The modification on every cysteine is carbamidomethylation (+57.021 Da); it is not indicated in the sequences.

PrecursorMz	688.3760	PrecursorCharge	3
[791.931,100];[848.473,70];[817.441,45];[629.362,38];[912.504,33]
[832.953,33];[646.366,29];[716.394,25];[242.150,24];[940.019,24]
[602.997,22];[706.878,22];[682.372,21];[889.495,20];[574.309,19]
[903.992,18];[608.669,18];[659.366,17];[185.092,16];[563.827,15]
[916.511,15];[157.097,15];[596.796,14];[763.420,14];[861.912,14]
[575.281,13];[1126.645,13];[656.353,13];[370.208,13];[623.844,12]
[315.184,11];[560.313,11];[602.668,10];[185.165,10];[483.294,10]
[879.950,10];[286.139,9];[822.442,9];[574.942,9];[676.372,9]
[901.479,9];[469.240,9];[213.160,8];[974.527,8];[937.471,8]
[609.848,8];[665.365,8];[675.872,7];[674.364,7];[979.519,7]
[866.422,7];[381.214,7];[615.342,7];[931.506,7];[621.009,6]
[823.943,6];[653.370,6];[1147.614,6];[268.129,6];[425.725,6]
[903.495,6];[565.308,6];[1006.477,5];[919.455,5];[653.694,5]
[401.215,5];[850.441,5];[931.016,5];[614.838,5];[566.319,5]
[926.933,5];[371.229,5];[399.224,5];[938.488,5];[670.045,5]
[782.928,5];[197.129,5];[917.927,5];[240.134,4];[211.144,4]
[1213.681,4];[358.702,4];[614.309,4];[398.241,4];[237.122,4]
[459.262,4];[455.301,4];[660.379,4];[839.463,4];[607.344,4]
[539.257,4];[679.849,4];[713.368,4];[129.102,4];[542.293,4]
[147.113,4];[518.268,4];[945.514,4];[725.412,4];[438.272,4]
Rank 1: SPTLSQVHSPLVTSPSANLK (99%)
Elemental formula: C90H151N25O30
Calculated monoisotopic mass: 2062.1059 Da
Error: +0.1 ppm
Cleavages seen: 13 of 19
Neutral mass: 2062.106 Da
Stretches of unproven order: S5-Q6, P10-L11, P15-L19
Peak assignments: 147.11 -> y1, 629.36 -> y6, 315.18 -> y6 2+, 716.39 -> y7, 358.70 -> y7 2+, 817.44 -> y8, 916.51 -> y9, 1126.65 -> y11, 563.83 -> y11 2+, 1213.68 -> y12, 607.34 -> y12 2+, 675.87 -> y13 2+, 725.41 -> y14 2+, 832.95 -> y16 2+, 889.50 -> y17 2+, 940.02 -> y18 2+, 659.37 -> y19 3+, 185.09 -> b2, 286.14 -> b3, 399.22 -> b4, 614.31 -> b6, 850.44 -> b8, 425.73 -> b8 2+, 937.47 -> b9, 469.24 -> b9 2+, 1147.61 -> b11, 574.31 -> b11 2+, 623.84 -> b12 2+, 674.36 -> b13 2+, 129.10 -> y1-H2O, 823.94 -> y16-H2O 2+, 931.02 -> y18-H2O 2+, 931.51 -> y18-NH3 2+, 268.13 -> b3-H2O, 381.21 -> b4-H2O, 565.31 -> b11-H2O 2+, 614.84 -> b12-H2O 2+, 665.37 -> b13-H2O 2+, 157.10 -> a2, 371.23 -> a4, 822.44 -> a8, 682.37 -> precursor-H2O 3+, 185.17 -> internal LV-CO, 211.14 -> internal PL, 213.16 -> internal LV, 615.34 -> b12-H2O 2+ 13C, 676.37 -> y13 2+ 13C
Likely co-fragmented peptide: GAIQLGITHTVGSLSTKPER, charge 3, m/z 689.05; its peaks: 242.15 -> b3, 370.21 -> b4, 401.22 -> y3, 483.29 -> b5, 974.53 -> y9

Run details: Recorded for this sample: run type: standard. The technique used to fragment the peptides was HCD. These are synthetic peptides, not a digest.